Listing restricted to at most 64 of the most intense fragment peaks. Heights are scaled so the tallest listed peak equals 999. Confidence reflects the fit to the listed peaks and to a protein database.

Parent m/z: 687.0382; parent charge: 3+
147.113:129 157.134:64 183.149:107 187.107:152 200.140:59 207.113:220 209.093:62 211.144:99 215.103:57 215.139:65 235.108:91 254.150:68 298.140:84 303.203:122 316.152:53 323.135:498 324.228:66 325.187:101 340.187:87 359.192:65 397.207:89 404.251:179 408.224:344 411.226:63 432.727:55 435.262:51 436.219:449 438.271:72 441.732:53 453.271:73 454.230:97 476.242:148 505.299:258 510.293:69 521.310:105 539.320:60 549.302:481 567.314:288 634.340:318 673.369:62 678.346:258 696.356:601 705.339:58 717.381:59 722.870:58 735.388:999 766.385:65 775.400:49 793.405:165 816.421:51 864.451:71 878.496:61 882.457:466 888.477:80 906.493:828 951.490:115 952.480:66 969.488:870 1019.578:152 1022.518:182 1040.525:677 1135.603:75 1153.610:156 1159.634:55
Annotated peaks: 147.11 [y1], 303.20 [y3], 404.25 [y4], 505.30 [y5], 634.34 [y6], 735.39 [y7], 882.46 [y8], 441.73 [y8(2+)], 969.49 [y9], 1040.53 [y10], 1153.61 [y11], 454.23 [b4], 567.31 [b5], 696.36 [b6], 793.41 [b7], 906.49 [b8], 1019.58 [b9], 717.38 [y7-18], 359.19 [y7-18(2+)], 864.45 [y8-18], 432.73 [y8-18(2+)], 476.24 [y9-18(2+)], 1022.52 [y10-18], 1135.60 [y11-18], 673.37 [y13-18(2+)], 209.09 [b2-18], 323.14 [b3-18], 436.22 [b4-18], 549.30 [b5-18], 678.35 [b6-18], 775.40 [b7-18], 888.48 [b8-18], 1159.63 [b11-18], 539.32 [a5], 878.50 [a8], 183.15 [internal PL-28], 207.11 [internal SF-28], 211.14 [internal PL], 235.11 [internal SF], 324.23 [internal PLL], 325.19 [internal PNL], 340.19 [internal IEP], 438.27 [internal PNLI], 453.27 [internal LIEP]
Interpretation: EPNLIEPLLASFTETTGVK
Confidence: 99%
Modified residues: none | Molecular formula: C93H151N21O31 | Calculated mass: 2058.0885 Da | Mass error: +2.1 ppm | Share of listed intensity explained: 85% | Bonds covered: 14 of 18 | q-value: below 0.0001 | Species: Paracoccus denitrificans | Order taken from the database: E1-L4, G17-V18

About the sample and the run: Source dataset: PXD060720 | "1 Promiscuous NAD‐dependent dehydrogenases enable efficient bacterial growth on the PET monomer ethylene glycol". The material is from Paracoccus denitrificans SD1. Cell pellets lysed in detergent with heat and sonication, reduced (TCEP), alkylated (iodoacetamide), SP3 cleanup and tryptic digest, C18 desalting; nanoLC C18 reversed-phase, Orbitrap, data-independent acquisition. Sample details: material: cells. Digestion protease: trypsin. Instrument used: Orbitrap Exploris 480. Fragmentation used: HCD.